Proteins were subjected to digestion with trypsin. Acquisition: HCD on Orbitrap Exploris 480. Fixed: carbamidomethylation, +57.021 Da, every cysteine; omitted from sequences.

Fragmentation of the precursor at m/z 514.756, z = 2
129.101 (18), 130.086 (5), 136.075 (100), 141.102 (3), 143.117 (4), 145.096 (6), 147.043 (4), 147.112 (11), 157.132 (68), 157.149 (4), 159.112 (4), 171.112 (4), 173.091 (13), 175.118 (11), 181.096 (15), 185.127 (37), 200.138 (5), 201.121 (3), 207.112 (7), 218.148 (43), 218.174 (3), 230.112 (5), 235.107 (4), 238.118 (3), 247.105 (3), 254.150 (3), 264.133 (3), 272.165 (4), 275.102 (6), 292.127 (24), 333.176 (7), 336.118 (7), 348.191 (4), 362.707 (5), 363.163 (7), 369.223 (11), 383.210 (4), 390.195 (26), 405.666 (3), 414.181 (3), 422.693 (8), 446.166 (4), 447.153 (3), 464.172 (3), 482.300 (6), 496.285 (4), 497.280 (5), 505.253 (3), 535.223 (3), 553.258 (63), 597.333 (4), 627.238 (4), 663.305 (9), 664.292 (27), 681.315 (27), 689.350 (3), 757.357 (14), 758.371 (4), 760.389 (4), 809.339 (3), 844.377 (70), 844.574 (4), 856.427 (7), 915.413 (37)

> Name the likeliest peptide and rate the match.
LAYQYGDAK [0.99]

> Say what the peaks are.
* 129.101 = y1-H2O
* 130.086 = y1-NH3
* 136.075 = imm(Y)
* 147.112 = y1
* 157.132 = a2
* 185.127 = b2
* 200.138 = y2-H2O
* 201.121 = y2-NH3
* 207.112 = AY-CO internal
* 218.148 = y2
* 235.107 = AY internal
* 264.133 = YQ-CO internal
* 292.127 = YQ internal
* 333.176 = y3
* 336.118 = YGD internal
* 348.191 = b3
* 363.163 = AYQ internal
* 390.195 = y4
* 414.181 = y7-NH3 2+
* 422.693 = y7 2+
* 464.172 = QYGD internal
* 553.258 = y5
* 663.305 = y6-H2O
* 664.292 = y6-NH3
* 681.315 = y6
* 844.377 = y7
* 915.413 = y8

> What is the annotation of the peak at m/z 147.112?
The signal at m/z 147.112 is annotated y1: the last residue (K), charge 1+.